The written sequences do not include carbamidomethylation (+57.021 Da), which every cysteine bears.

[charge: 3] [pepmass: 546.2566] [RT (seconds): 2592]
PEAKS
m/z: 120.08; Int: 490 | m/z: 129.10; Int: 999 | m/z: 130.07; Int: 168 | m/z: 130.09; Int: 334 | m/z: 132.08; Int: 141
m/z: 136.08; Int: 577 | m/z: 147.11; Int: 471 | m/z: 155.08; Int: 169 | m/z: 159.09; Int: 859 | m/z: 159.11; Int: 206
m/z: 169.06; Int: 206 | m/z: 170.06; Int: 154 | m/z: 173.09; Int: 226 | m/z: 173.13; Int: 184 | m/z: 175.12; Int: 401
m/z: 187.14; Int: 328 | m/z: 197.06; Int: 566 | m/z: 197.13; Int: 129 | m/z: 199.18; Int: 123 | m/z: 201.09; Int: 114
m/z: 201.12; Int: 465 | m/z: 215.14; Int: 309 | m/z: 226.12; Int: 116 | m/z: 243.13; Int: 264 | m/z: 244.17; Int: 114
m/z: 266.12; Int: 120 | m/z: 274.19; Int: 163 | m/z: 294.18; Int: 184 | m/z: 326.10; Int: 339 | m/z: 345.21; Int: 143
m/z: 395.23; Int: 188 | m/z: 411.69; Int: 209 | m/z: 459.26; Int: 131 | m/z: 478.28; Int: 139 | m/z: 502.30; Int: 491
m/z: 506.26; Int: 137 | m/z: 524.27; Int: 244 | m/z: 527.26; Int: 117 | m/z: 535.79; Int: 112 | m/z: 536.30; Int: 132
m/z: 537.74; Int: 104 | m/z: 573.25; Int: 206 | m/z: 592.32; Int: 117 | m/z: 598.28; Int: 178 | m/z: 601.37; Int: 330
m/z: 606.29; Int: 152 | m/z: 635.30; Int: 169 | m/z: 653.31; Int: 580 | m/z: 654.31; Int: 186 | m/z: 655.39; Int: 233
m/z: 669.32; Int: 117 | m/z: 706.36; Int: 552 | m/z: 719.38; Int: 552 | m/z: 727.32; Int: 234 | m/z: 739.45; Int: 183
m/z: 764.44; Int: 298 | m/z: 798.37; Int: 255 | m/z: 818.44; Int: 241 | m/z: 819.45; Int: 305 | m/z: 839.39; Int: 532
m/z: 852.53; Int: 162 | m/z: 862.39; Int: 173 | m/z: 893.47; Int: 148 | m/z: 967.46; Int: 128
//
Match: AEKDEPGAWEETFK (prob. 99%)
Monoisotopic mass: 1635.7417 Da
Explained intensity: 39%
Bond coverage: 10 of 13
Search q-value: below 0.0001
Observed mass: 1635.748 Da
Order not shown by the fragments: A1-E2, K3-E5
What each peak is:
imm(F)	120.08
y1-H2O	129.10
y1-NH3	130.09
y1	147.11
imm(W)	159.09
a2	173.09
b2	201.09
int(PGA)	226.12
y2	294.18
y3	395.23
y6-NH3 2+	411.69
y4-H2O	506.26
y4	524.27
b5	573.25
y5-H2O	635.30
y5	653.31
b7	727.32
b8	798.37
y6	839.39
y8	967.46
Looks chimeric with: HQLVGGNLVIM(ox)NPTK (3+, m/z 546.30): b2 266.12, y3 345.21, b6 592.32, y5 606.29, b7 706.36, y6 719.38, y7 818.44, b8 819.45

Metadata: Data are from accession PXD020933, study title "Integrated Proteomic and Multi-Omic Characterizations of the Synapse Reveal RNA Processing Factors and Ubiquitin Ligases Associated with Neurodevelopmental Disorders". The study's record names Homo sapiens and Mus musculus. Sample conditions: strain: hiPSC-derived induced neurons; material: induced neurons; time: 3 weeks; extract: postsynaptic density fraction. The protein sample was treated with trypsin for digestion. Instrument: Q Exactive; fragmentation: HCD.